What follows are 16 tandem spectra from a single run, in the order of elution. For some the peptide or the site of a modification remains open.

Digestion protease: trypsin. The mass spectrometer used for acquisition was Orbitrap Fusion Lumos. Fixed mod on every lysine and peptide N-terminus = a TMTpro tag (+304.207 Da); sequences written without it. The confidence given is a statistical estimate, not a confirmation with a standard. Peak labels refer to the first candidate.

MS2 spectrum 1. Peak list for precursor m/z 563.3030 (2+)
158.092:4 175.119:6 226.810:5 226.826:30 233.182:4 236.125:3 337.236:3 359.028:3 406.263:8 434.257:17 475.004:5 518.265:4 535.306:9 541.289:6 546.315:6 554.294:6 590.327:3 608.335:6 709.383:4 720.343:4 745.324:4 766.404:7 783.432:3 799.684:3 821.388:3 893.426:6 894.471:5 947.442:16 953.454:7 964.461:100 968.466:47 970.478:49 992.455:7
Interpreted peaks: y1-NH3 (158.092) | y1 (175.119) | b1 (406.263) | y5 (518.265) | precursor-H2O²⁺ (554.294) | b2-H2O (590.327) | b2 (608.335) | b3 (709.383) | y6 (720.343) | b4 (766.404) | b5 (894.471)
Suggested sequence: TW(+15.99)TGQGR
Confidence in the match: 0.40

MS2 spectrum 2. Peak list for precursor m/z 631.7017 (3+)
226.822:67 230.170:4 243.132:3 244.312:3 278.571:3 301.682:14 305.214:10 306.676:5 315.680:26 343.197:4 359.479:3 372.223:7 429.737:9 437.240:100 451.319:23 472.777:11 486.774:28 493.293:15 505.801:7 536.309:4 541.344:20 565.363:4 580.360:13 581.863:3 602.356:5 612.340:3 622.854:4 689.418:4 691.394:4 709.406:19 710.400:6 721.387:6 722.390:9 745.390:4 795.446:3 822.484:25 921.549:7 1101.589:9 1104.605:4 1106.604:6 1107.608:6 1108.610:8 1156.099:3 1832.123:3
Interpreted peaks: -
Suggested sequence: none found

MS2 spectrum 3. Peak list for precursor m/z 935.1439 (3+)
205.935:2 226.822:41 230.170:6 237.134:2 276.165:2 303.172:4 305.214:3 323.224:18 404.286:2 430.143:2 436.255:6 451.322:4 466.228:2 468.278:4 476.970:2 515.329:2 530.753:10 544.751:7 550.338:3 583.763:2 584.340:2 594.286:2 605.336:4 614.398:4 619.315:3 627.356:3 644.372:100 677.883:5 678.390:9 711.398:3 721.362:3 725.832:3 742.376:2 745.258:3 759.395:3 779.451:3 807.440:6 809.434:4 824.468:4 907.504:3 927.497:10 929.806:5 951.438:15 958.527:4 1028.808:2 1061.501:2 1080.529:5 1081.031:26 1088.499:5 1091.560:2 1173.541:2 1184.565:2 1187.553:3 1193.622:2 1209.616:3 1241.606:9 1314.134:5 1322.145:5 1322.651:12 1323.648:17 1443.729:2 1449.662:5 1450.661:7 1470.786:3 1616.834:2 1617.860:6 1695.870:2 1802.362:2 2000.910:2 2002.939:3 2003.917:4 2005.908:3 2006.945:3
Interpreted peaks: y2 (276.165) | tag ion (305.214) | b7²⁺ (544.751) | b8²⁺ (594.286) | y6-NH3 (627.356) | y6 (644.372) | y9²⁺ (677.883) | internal-DYK (711.398) | y7-NH3 (742.376) | y7 (759.395) | b6 (951.438) | b13²⁺ (1080.529) | b7 (1088.499) | b8 (1187.553) | b10 (1449.662) | b10 13C (1450.661) | y11 (1616.834)
Suggested sequence: Q(-17.03)EFSGDHVFDYKDPASLTR
Confidence in the match: 0.35

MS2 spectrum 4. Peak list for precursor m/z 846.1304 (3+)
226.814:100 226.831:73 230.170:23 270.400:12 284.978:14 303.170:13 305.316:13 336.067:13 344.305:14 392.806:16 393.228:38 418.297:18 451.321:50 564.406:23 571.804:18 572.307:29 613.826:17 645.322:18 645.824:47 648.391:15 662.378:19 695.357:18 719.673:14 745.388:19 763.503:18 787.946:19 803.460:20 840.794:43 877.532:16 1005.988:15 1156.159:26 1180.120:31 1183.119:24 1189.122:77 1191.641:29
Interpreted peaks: b4²⁺ (393.228) | b1 (418.297) | y1 (451.321) | y2 (564.406) | b7²⁺ (571.804) | b7²⁺ 13C (572.307) | b8²⁺ (645.322) | b8²⁺ 13C (645.824) | b3 (648.391) | y4 (763.503)
Suggested sequence: IETHLEDM(+15.99)VAQANAQLK via the M+1 peak
Confidence in the match: 0.99
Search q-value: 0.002

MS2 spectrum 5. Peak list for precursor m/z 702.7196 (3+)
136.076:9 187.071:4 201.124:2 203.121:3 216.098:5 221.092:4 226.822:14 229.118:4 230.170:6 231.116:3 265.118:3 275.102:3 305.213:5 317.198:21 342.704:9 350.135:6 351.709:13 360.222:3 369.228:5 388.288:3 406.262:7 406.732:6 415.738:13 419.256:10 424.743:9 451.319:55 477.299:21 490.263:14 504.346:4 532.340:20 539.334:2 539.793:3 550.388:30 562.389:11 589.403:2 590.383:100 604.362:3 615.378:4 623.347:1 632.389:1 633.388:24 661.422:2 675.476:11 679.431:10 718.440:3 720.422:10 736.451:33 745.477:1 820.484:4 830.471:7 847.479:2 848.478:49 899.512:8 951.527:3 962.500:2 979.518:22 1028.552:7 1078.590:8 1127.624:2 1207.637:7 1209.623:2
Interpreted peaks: imm. Y (136.076) | internal-GQ(+0.98) (187.071) | internal-VE-CO (201.124) | internal-MV-CO (203.121) | internal-SQ (216.098) | internal-YG (221.092) | internal-VE (229.118) | internal-MV (231.116) | tag ion (305.213) | internal-EYG (350.135) | b1 (419.256) | y1 (451.319) | a2 (504.346) | b2 (532.340) | y2 (550.388) | b3-H2O (615.378) | b3 (633.388) | y3-H2O (661.422) | y3 (679.431) | y4-H2O (718.440) | b4 (720.422) | y4 (736.451) | a5 (820.484) | b5-H2O (830.471) | b5 (848.478) | y5 (899.512) | a6 (951.527) | b6-NH3 (962.500) | b6 (979.518) | y6 (1028.552) | b7 (1078.590) | y7 (1127.624) | b8 (1207.637)
Suggested sequence: NLTSQMVEYGQ(+0.98)VK
Confidence in the match: 0.99
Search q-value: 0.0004

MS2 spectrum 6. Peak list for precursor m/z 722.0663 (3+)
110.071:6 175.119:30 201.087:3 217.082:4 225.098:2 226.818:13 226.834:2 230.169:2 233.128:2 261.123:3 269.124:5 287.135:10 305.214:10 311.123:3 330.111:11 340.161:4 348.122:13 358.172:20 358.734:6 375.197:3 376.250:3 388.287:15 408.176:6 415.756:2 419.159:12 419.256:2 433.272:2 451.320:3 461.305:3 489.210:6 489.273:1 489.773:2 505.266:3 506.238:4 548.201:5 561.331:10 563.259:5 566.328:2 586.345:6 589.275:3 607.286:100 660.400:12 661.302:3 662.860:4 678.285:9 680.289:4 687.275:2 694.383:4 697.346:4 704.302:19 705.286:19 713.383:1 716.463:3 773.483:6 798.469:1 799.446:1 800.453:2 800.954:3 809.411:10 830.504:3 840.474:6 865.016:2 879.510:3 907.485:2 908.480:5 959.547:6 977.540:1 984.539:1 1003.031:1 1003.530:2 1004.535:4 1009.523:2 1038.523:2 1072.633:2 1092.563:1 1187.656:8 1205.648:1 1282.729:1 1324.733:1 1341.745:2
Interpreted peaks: imm. H (110.071) | tag ion (305.214) | y2 (311.123) | b1 (376.250) | y3 (408.176) | b2 (433.272) | y5²⁺ (489.273) | b3 (561.331) | b4 (660.400) | b10²⁺ (662.860) | b5 (773.483) | b6 (830.504) | y4 (840.474) | b7 (959.547) | y5 (977.540) | b8 (1072.633) | y6 (1092.563) | b9 (1187.656) | y7 (1205.648)
Suggested sequence: AGQVLGELDHKPYE
Confidence in the match: 0.99
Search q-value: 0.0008

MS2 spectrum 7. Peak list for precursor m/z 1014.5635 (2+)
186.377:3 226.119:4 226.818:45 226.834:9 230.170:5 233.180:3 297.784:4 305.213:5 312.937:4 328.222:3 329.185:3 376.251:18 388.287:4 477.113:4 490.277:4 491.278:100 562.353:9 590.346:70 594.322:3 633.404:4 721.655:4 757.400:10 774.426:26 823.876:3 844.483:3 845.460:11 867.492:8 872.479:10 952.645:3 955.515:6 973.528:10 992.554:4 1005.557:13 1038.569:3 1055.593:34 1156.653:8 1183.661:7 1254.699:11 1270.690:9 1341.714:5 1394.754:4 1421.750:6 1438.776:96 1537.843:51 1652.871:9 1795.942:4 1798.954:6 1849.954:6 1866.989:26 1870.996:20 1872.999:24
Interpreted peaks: internal-PQ (226.119) | tag ion (305.213) | b1 (376.251) | b2 (491.278) | a3 (562.353) | b3 (590.346) | internal-PANTPL (594.322) | y6-NH3 (757.400) | y6 (774.426) | a6 (844.483) | y7 (845.460) | b6 (872.479) | b7-H2O (955.515) | b7 (973.528) | precursor-H2O²⁺ (1005.557) | y9-NH3 (1038.569) | y9 (1055.593) | y10 (1156.653) | b9 (1183.661) | b10 (1254.699) | y11 (1270.690) | y12 (1341.714) | y13-NH3 (1421.750) | y13 (1438.776) | y14 (1537.843) | y15 (1652.871)
Suggested sequence: ADVPANTPLAPQQVFR
Confidence in the match: 0.99
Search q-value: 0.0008

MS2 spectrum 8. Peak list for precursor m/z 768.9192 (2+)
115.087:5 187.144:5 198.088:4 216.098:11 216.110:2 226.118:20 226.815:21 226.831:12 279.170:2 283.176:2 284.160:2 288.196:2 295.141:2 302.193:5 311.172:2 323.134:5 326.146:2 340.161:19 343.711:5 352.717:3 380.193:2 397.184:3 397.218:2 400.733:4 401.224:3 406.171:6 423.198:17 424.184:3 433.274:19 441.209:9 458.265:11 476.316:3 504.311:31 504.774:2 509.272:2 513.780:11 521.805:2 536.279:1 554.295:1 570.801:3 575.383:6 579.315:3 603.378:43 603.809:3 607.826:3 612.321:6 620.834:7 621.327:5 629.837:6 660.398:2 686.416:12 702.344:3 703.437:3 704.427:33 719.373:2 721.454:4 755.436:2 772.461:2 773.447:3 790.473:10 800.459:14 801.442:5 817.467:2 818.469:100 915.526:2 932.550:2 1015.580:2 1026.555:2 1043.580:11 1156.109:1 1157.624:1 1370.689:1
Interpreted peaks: internal-TN-H2O (198.088) | internal-TN (216.098) | internal-PQ (226.118) | y2 (279.170) | internal-NPQ (340.161) | b1 (433.274) | internal-TNPQ (441.209) | a2 (476.316) | b2 (504.311) | internal-PQNTL (554.295) | a3 (575.383) | b3 (603.378) | b4-H2O (686.416) | y6-NH3 (702.344) | b4 (704.427) | y6 (719.373) | a5 (790.473) | b5-H2O (800.459) | b5-NH3 (801.442) | b5 (818.469) | b6 (915.526) | a7 (1015.580) | b7-NH3 (1026.555) | b7 (1043.580) | b8 (1157.624)
Suggested sequence: QAVTNPQNTLF
Confidence in the match: 0.99
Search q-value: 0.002

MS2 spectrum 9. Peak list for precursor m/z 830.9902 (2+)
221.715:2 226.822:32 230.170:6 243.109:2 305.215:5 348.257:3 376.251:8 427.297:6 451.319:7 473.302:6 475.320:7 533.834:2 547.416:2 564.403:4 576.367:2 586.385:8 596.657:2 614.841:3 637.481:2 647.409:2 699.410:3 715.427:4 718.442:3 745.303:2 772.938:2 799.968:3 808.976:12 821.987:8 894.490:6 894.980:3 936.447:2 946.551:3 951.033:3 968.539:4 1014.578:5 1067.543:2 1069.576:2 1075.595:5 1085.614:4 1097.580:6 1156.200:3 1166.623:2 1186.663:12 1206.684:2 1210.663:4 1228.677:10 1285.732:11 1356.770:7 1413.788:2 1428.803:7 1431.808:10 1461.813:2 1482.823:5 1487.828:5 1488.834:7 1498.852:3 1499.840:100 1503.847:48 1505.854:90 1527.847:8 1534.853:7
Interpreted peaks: tag ion (305.215) | a1 (348.257) | b1 (376.251) | y1 (451.319) | b2 (475.320) | y2 (564.403) | b3 (576.367) | b4 (647.409) | y3 (715.427) | b5 (718.442) | precursor-H2O²⁺ (821.987) | b7 (946.551) | y6 (1014.578) | a8 (1069.576) | y7 (1085.614) | b8 (1097.580) | y8 (1186.663) | b9 (1210.663) | y9 (1285.732)
Suggested sequence: AVTAAVEELK with a sodium ion in place of a proton (+21.982 Da) (unlocalised)
Confidence in the match: 0.90

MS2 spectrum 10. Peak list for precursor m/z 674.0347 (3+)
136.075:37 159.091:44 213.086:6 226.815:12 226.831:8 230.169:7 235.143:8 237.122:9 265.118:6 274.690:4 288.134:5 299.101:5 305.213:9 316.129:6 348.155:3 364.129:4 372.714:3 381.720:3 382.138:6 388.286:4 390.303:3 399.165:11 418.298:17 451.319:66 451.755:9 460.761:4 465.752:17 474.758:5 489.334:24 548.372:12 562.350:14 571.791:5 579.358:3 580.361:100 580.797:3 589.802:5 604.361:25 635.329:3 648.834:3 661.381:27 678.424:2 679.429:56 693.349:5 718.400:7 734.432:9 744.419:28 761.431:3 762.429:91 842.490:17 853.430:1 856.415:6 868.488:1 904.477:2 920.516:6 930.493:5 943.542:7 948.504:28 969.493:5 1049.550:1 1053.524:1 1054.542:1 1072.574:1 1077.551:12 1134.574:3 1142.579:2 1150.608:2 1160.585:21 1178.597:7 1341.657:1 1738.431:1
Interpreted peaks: imm. Y (136.075) | imm. W (159.091) | internal-TY-CO (237.122) | internal-TY (265.118) | internal-TW (288.134) | tag ion (305.213) | internal-WE (316.129) | a1 (390.303) | b1 (418.298) | y1 (451.319) | b2 (489.334) | y2-H2O (562.350) | y2 (580.361) | b3 (604.361) | b4 (661.381) | y3 (679.429) | a5 (734.432) | b5-H2O (744.419) | b5 (762.429) | y4 (842.490) | a6 (920.516) | b6-H2O (930.493) | y5 (943.542) | b6 (948.504) | a7 (1049.550) | y6 (1072.574) | b7 (1077.551) | a8 (1150.608) | b8-H2O (1160.585) | b8 (1178.597) | b9 (1341.657)
Suggested sequence: LAN(+0.98)GTWETYVEK
Confidence in the match: 0.99
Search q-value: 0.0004

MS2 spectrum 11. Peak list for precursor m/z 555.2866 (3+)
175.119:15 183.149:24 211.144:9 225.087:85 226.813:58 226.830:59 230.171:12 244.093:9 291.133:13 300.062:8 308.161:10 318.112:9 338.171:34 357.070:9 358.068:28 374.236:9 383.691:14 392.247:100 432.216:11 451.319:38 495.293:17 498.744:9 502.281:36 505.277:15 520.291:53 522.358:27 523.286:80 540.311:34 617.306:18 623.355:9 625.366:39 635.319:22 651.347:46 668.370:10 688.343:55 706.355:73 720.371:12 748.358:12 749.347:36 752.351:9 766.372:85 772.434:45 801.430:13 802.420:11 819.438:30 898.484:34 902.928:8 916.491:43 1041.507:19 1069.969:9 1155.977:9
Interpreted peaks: -
Suggested sequence: unidentified

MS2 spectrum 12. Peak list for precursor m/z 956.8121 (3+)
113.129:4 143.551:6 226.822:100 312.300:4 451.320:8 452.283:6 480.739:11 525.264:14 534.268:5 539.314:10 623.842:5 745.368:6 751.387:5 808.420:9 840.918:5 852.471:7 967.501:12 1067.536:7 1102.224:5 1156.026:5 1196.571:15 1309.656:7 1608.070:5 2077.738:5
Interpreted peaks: y1 (451.320) | b1 (452.283) | b2 (539.314) | b4 (751.387) | b5 (808.420) | y5 (852.471) | y6 (967.501) | b8 (1067.536) | b9 (1196.571) | b10 (1309.656)
Suggested sequence: FSPN(+0.98)GSTAEIFTMNVDGSEQK
Confidence in the match: 0.95
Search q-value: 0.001

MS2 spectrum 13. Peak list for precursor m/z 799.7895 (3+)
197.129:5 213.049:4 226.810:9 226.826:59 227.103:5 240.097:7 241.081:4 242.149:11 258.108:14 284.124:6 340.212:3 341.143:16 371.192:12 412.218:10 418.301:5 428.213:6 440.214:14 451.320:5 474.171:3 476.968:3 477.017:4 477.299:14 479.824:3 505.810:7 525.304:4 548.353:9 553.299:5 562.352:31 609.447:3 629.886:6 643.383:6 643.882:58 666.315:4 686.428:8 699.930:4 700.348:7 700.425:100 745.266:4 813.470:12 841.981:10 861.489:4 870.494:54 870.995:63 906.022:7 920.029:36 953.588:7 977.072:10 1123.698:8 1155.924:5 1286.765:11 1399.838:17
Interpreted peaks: internal-PE (227.103) | internal-QE-H2O (240.097) | internal-IQ (242.149) | internal-QE (258.108) | internal-PEG (284.124) | internal-PEGG (341.143) | internal-IQE (371.192) | y4-H2O (428.213) | internal-PEGGV (440.214) | b3²⁺ (477.299) | b4²⁺ (505.810) | internal-PEGGVI (553.299) | b5²⁺ (562.352) | b6²⁺ (643.882) | b7²⁺ (700.425) | b9²⁺ (813.470) | b10²⁺ (841.981) | b11-H2O²⁺ (861.489) | b11²⁺ (870.494) | b11²⁺ 13C (870.995) | b12²⁺ (920.029) | b3 (953.588) | b5 (1123.698) | b6 (1286.765) | b7 (1399.838)
Suggested sequence: TKDGIYLPEGGVIQEIG
Confidence in the match: 0.99
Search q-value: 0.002

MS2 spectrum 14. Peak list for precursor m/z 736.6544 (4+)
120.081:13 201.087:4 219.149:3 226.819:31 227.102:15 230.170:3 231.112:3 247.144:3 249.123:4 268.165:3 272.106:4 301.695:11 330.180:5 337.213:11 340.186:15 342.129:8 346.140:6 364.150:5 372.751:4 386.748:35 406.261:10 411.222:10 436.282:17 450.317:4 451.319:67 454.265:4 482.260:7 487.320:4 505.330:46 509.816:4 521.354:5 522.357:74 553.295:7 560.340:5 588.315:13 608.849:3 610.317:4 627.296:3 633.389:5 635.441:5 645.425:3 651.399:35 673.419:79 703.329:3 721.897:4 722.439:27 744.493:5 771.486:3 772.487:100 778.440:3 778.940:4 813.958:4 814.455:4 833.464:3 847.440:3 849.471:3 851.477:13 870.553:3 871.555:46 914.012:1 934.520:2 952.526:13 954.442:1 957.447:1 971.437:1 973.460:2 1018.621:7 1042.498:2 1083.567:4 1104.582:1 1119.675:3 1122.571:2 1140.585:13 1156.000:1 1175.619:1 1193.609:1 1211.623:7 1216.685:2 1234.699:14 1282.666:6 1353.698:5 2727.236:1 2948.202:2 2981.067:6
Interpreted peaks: imm. F (120.081) | internal-EA (201.087) | internal-VF-CO (219.149) | internal-FT-H2O (231.112) | internal-VF (247.144) | internal-FT (249.123) | internal-VPA (268.165) | internal-FTD-H2O (346.140) | internal-FTD (364.150) | b1 (406.261) | y1 (451.319) | b2-H2O (487.320) | b2 (505.330) | y2 (522.357) | y21⁴⁺ (610.317) | y3-H2O (633.389) | a4 (645.425) | y3 (651.399) | b4 (673.419) | y4 (722.439) | a5 (744.493) | b5 (772.487) | y5-H2O (833.464) | y5 (851.477) | b6 (871.555) | y6-H2O (934.520) | y6 (952.526) | b7 (1018.621) | y7 (1083.567) | b8 (1119.675) | y8-H2O (1122.571) | y8 (1140.585) | y9-H2O (1193.609) | y9 (1211.623) | b9-H2O (1216.685) | b9 (1234.699) | y10 (1282.666) | y11 (1353.698)
Suggested sequence: TVPAVVFTDP(+15.99)EIAAAGMTEAEAK via the M+1 peak
Confidence in the match: 0.90

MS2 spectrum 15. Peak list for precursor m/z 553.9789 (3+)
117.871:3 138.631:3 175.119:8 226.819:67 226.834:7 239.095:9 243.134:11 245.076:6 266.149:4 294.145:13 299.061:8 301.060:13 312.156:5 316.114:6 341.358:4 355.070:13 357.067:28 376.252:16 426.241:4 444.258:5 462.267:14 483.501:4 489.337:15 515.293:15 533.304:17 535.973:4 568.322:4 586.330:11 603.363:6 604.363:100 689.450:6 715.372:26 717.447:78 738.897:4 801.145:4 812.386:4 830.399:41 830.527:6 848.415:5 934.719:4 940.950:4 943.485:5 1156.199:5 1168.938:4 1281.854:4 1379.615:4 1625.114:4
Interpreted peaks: -
Suggested sequence: unassigned

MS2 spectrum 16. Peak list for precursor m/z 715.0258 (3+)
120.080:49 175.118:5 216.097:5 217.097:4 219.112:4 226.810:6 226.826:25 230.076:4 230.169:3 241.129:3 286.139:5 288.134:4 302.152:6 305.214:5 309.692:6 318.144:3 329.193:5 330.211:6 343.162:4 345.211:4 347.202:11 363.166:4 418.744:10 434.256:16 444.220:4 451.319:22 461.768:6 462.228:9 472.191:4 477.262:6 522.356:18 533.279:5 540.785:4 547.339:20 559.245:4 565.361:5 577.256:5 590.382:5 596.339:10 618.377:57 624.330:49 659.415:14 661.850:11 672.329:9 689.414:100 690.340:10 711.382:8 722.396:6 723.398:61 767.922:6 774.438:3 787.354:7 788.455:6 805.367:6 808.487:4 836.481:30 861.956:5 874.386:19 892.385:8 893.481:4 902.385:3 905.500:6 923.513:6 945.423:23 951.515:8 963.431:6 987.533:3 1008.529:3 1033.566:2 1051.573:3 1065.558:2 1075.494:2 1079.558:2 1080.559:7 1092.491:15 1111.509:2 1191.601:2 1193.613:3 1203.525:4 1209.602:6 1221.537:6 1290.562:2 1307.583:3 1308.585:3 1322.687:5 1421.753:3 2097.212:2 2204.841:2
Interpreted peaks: -
Suggested sequence: no confident match